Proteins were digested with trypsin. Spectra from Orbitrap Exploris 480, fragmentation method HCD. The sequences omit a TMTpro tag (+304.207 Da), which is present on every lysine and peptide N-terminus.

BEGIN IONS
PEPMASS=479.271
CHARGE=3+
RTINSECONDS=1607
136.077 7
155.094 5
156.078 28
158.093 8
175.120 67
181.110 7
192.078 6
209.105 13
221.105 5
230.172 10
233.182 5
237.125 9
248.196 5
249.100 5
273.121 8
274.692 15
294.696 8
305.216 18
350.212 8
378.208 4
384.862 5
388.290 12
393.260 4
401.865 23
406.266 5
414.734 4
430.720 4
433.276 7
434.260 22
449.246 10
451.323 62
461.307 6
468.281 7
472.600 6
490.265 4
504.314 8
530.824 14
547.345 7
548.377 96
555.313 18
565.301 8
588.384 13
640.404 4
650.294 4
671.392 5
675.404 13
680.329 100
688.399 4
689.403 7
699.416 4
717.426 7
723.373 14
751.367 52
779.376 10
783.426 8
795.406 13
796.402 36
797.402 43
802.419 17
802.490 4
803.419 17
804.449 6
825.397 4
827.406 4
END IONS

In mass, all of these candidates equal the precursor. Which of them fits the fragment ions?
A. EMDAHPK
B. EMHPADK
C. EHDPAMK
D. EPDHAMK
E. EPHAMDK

The peptide is EMDAHPK (A).

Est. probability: 0.99
Fragment annotation:
y2++	274.692
whole tag	305.216
a1	406.266
b1	434.260
y1	451.323
y2	548.377
b2	565.301
b3	680.329
a4	723.373
b4	751.367